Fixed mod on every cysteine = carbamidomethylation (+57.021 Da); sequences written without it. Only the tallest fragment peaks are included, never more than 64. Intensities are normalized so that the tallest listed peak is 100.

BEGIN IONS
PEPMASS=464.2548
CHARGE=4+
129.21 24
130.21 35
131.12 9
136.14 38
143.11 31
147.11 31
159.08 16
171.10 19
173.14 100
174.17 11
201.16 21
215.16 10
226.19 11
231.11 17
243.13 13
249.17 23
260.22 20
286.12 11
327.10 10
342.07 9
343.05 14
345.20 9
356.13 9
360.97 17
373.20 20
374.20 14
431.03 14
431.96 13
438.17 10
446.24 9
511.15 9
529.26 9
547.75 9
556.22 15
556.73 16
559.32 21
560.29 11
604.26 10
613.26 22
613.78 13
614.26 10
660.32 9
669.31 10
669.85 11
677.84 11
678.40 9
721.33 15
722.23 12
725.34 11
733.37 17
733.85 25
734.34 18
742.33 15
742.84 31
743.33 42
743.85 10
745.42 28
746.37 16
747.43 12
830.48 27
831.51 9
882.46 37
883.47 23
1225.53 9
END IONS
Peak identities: y(1) +K at 147.11, y(2) +L at 260.22, y(5) +ADL at 559.32, y(7) +SV at 745.42, y(8) +H at 882.46, y(11) +TNK at 1225.53, y(11)^2+ at 613.26, y(12)^2+ +E at 677.84, y(13)^2+ +E at 742.84, b(2) +VA at 171.10, y(2)-17 at 243.13, a(2) at 143.11, y(3) or y(7)^2+ at 373.20, y(7) isotope at 746.37, y(8) isotope at 883.47
Ranking: {"VASIEETNKHSVADLLK": 0.98}
PTMs: none
Elemental formula: C80H136N22O28
Precursor mass error: +0.4 ppm
Order not fixed by the main ion series: V1-A2, S3-I4, T7-K9, S11-V12, A13-L15

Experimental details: This one is from Trichodesmium erythraeum IMS101. Recorded for this sample: strain: IMS101. Enzymatic digestion was performed using trypsin. Tandem mass spectra were obtained on Orbitrap Fusion. Fragments were measured at unit resolution, so match them within 0.5 m/z.